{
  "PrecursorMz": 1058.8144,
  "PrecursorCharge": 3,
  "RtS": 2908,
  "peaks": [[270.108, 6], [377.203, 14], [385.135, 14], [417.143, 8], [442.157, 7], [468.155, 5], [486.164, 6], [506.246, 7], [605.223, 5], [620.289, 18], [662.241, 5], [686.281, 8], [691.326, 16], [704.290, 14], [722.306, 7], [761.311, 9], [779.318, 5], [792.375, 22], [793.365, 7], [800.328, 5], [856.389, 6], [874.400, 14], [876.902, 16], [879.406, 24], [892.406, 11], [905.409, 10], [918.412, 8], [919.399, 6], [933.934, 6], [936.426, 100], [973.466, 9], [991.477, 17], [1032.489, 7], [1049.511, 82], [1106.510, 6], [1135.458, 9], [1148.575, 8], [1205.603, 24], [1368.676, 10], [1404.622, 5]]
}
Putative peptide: EM[+15.9949]GTSSLGLVDTTGGPGDDYGVLGSTANETEK
Est. probability: 99%
Modifications: oxidation on M2 | Theoretical neutral mass: 3173.4194 Da | Precursor error: +0.6 ppm | Explained intensity: 89% | Protein match: Homeobox protein MOX-1 (MEOX1, P50221) | Residues: 115-146 | Neutral mass: 3173.421 Da | Order taken from the database: E1-L7, T12-G14, P16-D19, T30-K32
Fragment ions: [(936.426, "y9"), (1049.511, "y10"), (879.406, "y8"), (1205.603, "y12"), (792.375, "y7"), (620.289, "y5"), (991.477, "b10"), (691.326, "y6"), (876.902, "y17 2+"), (385.135, "int PGDD"), (704.290, "b7-H2O"), (874.400, "b9-H2O"), (377.203, "y3"), (892.406, "b9"), (1368.676, "y13"), (905.409, "y18 2+"), (973.466, "b10-H2O"), (761.311, "b8-H2O"), (417.143, "b4-H2O"), (918.412, "y9-H2O"), (1148.575, "y11"), (506.246, "y4"), (722.306, "b7"), (1032.489, "y10-NH3"), (270.108, "b3-CH4SO"), (1106.510, "b11"), (919.399, "y9-NH3"), (779.318, "b8"), (1404.622, "b15-H2O"), (605.223, "int PGDDYG")]

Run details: The sample derives from Homo sapiens. Proteolysis: trypsin. Fragmentation used: HCD.